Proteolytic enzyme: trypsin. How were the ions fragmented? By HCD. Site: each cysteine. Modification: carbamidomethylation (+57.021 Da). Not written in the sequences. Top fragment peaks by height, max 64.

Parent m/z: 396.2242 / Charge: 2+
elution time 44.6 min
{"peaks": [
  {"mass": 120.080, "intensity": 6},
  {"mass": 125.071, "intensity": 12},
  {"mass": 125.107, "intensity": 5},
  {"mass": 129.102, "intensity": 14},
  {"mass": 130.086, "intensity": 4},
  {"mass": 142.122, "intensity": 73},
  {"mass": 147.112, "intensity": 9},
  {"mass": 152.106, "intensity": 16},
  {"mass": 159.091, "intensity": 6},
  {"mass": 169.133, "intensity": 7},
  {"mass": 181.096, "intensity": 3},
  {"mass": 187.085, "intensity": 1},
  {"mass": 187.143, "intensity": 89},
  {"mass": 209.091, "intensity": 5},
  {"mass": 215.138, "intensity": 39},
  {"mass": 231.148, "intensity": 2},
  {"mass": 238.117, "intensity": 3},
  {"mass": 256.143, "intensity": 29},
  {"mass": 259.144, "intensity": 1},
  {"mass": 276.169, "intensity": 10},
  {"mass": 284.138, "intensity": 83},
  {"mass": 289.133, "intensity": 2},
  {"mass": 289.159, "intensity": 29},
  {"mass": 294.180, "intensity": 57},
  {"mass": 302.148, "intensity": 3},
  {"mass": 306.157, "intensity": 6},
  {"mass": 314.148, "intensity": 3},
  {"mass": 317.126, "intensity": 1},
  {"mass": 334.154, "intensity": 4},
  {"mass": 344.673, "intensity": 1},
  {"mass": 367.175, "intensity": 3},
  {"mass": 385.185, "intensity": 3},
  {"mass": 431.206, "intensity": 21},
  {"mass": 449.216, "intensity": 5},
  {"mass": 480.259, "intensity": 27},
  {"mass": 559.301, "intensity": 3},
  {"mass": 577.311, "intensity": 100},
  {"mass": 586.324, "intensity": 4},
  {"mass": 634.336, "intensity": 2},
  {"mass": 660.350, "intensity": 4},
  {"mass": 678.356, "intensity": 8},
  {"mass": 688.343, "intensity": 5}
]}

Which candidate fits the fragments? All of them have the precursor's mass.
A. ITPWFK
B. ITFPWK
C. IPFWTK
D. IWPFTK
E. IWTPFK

Answer A: ITPWFK. b and y ions matched in the spectrum: 7 for A, 5 for B, 2 for C, 2 for D and 3 for E.

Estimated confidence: 99%
Fragment annotation: F immonium at 120.080, y1-H2O at 129.102, y1-NH3 at 130.086, y1 at 147.112, W immonium at 159.091, a2 at 187.143, b2 at 215.138, int. PW-CO at 256.143, y2-H2O at 276.169, int. PW at 284.138, y4 2+ at 289.159, y2 at 294.180, int. WF-CO at 306.157, int. WF at 334.154, int. TPW-H2O at 367.175, int. TPW at 385.185, int. PWF at 431.206, y3 at 480.259, y4-H2O at 559.301, y4 at 577.311, y5-H2O at 660.350, y5 at 678.356